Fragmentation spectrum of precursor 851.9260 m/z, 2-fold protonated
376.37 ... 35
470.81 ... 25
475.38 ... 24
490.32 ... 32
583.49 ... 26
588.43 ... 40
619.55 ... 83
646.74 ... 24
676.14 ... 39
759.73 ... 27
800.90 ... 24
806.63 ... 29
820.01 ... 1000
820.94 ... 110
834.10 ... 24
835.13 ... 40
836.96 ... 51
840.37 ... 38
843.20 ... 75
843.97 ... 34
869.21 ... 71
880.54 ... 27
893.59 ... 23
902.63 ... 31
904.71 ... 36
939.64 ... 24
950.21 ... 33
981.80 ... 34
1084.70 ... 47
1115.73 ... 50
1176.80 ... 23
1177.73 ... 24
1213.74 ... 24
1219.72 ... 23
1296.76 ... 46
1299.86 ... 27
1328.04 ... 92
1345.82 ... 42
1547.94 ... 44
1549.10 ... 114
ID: (tmt)-IFEGM(ox)PVTFTC(cam)R [0.90]
Theoretical neutral mass: 1701.8421 Da; Precursor error: -2.8 ppm; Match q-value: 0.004; Measured neutral mass: 1701.837 Da
Marked peaks: 490.32 [b(2)]; 583.49 [y(4)]; 619.55 [b(3)]; 843.20 [precursor-H2O++]; 880.54 [y(7)]; 902.63 [b(6)-H2O]; 1084.70 [y(9)]; 1213.74 [y(10)]

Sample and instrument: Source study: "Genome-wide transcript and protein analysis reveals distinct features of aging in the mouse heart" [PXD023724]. Sample: Mus musculus. Whole hearts lysed in SDS buffer, reduced/alkylated, methanol/chloroform precipitated, Lys-C/trypsin digested, TMT 10-plex labelled, basic reversed-phase fractionated into 24 fractions, LC-MS/MS on Orbitrap Fusion. Digestion of the proteins employed trypsin. Fragmentation was carried out by CID, with Orbitrap Fusion as the instrument. Fragment masses are of low resolution, good to about 0.5 m/z.